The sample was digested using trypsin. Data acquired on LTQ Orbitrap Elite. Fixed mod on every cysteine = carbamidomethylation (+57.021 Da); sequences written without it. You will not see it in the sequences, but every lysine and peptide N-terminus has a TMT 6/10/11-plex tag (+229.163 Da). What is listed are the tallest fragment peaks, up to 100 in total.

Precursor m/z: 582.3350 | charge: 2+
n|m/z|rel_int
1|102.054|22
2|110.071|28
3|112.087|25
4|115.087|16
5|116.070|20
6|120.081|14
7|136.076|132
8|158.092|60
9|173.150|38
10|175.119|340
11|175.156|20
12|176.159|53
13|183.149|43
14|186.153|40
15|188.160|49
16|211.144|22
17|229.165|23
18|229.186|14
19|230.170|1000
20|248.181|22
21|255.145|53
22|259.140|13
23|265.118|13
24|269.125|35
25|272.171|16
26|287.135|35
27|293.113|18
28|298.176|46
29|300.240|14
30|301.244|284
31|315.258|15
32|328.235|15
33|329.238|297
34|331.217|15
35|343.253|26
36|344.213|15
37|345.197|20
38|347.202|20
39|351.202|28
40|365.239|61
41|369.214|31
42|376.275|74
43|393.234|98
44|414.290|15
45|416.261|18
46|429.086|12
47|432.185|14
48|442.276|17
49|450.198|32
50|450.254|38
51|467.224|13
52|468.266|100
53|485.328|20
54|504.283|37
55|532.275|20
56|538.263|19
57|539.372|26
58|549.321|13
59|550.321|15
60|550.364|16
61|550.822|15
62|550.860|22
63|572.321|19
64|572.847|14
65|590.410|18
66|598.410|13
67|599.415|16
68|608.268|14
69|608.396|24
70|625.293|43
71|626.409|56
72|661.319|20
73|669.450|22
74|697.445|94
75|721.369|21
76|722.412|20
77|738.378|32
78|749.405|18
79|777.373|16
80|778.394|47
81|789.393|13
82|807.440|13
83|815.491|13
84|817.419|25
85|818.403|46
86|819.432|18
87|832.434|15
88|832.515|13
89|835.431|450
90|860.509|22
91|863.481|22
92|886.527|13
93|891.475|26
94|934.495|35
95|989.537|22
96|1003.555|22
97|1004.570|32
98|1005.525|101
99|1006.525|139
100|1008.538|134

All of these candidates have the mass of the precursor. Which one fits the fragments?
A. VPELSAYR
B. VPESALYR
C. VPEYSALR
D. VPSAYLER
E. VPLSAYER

Option E.

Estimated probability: 99%
Peak identities:
Imm-E: 102.054
Imm-R-NH3: 112.087
Imm-Y: 136.076
y1-NH3: 158.092
y1: 175.119
intact tag: 230.170
y2-NH3: 287.135
int. PLS: 298.176
a1: 301.244
b1: 329.238
int. PLSA: 369.214
y3-NH3: 450.198
y3: 467.224
int. PLSAY: 532.275
y4: 538.263
b3: 539.372
a4: 598.410
y5-NH3: 608.268
b4-H2O: 608.396
y5: 625.293
b4: 626.409
int. PLSAYE: 661.319
a5: 669.450
b5: 697.445
y6: 738.378
y7-H2O: 817.419
y7-NH3: 818.403
a6: 832.515
y7: 835.431
b6: 860.509